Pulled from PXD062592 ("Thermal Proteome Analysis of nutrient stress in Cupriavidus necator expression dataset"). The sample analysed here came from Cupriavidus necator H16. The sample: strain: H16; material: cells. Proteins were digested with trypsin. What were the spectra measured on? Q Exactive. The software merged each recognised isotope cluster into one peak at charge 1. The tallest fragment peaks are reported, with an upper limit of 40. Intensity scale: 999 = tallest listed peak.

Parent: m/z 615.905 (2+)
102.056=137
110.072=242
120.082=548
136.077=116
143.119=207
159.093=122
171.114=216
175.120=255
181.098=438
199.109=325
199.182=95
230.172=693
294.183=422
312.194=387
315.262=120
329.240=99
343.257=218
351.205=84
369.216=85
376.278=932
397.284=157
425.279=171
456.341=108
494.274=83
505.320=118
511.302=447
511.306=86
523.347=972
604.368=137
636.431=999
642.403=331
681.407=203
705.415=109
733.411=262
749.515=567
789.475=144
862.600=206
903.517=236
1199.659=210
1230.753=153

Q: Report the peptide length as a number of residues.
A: A total of 9 residues.

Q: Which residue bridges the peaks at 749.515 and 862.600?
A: The two peaks differ by 113.085; this matches leucine or isoleucine (L/I), residue mass 113.084.

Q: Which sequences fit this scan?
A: {"GIPTLILFK[+229.1629]": "very high"}

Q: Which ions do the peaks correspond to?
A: 120.082 -> imm(F); 143.119 -> a2; 171.114 -> b2; 181.098 -> int(PT-H2O); 199.109 -> int(PT); 230.172 -> intact tag; 294.183 -> int(IPT-H2O); 312.194 -> int(IPT); 351.205 -> b4-H2O; 369.216 -> b4; 376.278 -> y1; 425.279 -> int(IPTL); 523.347 -> y2; 636.431 -> y3; 749.515 -> y4; 862.600 -> y5

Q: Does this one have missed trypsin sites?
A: It has none.